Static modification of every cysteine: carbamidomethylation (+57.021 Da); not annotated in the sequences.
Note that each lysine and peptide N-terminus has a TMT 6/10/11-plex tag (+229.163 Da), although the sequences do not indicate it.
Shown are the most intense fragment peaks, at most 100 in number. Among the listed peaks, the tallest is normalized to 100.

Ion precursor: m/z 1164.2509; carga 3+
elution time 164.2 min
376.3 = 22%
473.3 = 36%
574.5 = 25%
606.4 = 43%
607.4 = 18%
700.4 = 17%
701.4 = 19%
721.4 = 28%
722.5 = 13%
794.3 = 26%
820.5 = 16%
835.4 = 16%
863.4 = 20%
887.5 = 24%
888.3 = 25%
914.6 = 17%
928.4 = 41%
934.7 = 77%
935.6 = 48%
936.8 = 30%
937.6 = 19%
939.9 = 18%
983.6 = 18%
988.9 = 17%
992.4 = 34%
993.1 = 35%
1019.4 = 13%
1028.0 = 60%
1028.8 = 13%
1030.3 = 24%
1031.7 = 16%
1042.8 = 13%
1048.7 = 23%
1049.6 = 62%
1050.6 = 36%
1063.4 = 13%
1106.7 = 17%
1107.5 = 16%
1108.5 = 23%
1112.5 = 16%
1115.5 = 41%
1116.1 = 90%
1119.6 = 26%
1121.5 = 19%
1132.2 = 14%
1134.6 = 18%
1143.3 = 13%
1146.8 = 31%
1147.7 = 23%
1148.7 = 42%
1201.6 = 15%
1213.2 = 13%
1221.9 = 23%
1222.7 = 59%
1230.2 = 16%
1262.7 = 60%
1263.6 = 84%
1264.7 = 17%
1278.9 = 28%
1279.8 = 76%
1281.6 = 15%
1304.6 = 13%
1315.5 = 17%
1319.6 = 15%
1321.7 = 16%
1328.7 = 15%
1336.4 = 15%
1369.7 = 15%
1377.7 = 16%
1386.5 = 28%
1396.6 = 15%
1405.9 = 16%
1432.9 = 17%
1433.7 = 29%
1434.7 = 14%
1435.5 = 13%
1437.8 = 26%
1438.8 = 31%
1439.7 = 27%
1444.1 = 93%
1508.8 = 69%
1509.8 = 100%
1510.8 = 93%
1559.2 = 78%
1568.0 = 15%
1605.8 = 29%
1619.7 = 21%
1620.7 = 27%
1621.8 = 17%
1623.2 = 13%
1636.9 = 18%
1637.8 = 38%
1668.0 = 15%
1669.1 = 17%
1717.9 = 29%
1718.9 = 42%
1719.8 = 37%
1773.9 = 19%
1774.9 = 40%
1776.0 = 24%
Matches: {"GADINYANVDGLTALHQACIDDNVDMVK": "99%"}
PTMs: only the fixed ones | Formula: C143[13C]8H242N38[15N]2O50S2 | Calculated mass: 3489.7274 Da | Precursor error: +1.0 ppm | Explained intensity: 37% | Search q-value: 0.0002 | From protein: Protein phosphatase 1 regulatory subunit 12A (PPP1R12A, O14974) | Observed mass: 3489.731 Da
Assignments: y1 +K at 376.3; y3 +MV at 606.4; y4 +D at 721.4; y5 +V at 820.5; y6 +N at 934.7; y7 +D at 1049.6; y10 +CID at 1437.8; y11 +A at 1508.8; y12 +Q at 1636.9; y13 +H at 1773.9; y13^2+ at 887.5; y16^2+ +TAL at 1030.3; y18^2+ +GL at 1115.5; y23^2+ at 1396.6; y25^2+ +IN at 1509.8; b3 +GAD at 473.3; b5 +IN at 700.4; b6 +Y at 863.4; b8 +AN at 1048.7; b10 +VD at 1262.7; b11 +G at 1319.6; b12 +L at 1432.9; b15 +TAL at 1717.9; b16^2+ +H at 928.4; b17^2+ +Q at 992.4; b18^2+ +A at 1028.0; b23^2+ at 1336.4; b21^2+ or y20^2+ at 1221.9; y3 iso1 at 607.4; y4 iso1 at 722.5; y6 iso1 at 935.6; y7 iso1 at 1050.6

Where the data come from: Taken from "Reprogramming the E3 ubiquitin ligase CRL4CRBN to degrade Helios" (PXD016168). The sample analysed here came from Homo sapiens. The sample: run type: fraction series; strain: Jurkat; material: cells; health: T-cell acute lymphoblastic leukemia cell line; time: 4 hours; tmt channels: vehicle (DMSO) x3, ALV1 1 µM, ALV2 1 µM; fraction: 23. The digesting enzyme was trypsin. Mass spectrometer Orbitrap Fusion Lumos, fragmentation CID. Fragment m/z values are accurate only to about 0.5.